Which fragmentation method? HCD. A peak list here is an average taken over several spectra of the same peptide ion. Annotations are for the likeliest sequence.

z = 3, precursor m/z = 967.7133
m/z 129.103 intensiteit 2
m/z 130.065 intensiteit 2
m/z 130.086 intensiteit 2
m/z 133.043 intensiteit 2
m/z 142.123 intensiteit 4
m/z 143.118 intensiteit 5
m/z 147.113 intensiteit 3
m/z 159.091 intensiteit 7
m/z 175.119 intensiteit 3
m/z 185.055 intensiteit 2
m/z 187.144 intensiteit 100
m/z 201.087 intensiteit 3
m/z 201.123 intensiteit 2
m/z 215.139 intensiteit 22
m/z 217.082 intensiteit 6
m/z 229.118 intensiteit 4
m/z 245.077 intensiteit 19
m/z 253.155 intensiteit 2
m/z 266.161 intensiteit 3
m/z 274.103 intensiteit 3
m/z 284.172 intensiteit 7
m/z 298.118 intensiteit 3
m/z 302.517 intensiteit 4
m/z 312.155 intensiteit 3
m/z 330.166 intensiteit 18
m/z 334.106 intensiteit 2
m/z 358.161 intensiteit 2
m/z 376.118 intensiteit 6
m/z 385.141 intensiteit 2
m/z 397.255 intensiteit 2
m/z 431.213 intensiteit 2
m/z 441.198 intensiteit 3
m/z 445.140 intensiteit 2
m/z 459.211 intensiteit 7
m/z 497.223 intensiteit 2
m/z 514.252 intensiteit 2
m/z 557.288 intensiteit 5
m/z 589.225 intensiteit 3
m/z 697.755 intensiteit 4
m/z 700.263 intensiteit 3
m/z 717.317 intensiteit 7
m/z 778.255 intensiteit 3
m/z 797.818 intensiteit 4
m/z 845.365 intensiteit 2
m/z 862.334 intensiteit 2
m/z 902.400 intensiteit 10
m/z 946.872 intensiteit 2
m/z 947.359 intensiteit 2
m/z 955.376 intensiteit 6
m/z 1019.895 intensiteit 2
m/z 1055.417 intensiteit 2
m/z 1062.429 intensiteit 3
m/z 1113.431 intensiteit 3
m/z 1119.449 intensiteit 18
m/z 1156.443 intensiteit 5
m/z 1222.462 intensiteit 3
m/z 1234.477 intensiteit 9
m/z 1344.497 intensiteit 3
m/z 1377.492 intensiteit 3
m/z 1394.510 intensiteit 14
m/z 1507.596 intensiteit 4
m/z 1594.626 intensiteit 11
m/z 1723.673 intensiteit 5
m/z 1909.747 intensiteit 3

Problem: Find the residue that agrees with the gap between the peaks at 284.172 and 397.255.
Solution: Observed difference: 113.083. Matching residue: leucine or isoleucine (L/I). Residue mass: 113.084.

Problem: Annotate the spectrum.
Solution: 187.14 -> a2, 215.14 -> b2, 245.08 -> internal DE, 1119.45 -> y9, 330.17 -> b3, 1594.63 -> y13, 902.40 -> y7, 1234.48 -> y10, 459.21 -> b4, 159.09 -> Imm-W, 717.32 -> y5, 284.17 -> y2, 955.38 -> y15++, 376.12 -> internal DEM, 217.08 -> internal ES, 1723.67 -> y14, 1156.44 -> y19++, 557.29 -> y4, 797.82 -> y13++, 229.12 -> internal LD, 697.76 -> y11++, 201.09 -> internal AE, 1062.43 -> y8, 312.16 -> b3-H2O, 266.16 -> y2-H2O, 147.11 -> y1, 1377.49 -> y11-NH3, 1909.75 -> y15, 441.20 -> b4-H2O, 274.10 -> internal SDA, 862.33 -> y14++, 431.21 -> a4, 1055.42 -> y17++, 129.10 -> y1-H2O, 358.16 -> internal LDE, 397.26 -> y3, 133.04 -> Imm-C(cam), 947.36 -> y15-NH3++ 13C, 1019.90 -> y16++, 201.12 -> internal SL, 334.11 -> internal MSD, 946.87 -> y15-NH3++, 130.09 -> y1-NH3

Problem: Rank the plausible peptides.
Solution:
1. TLDEMSDAEWESLC[+57.0215]DGC[+57.0215]GQC[+57.0215]C[+57.0215]LHK (confidence 99%)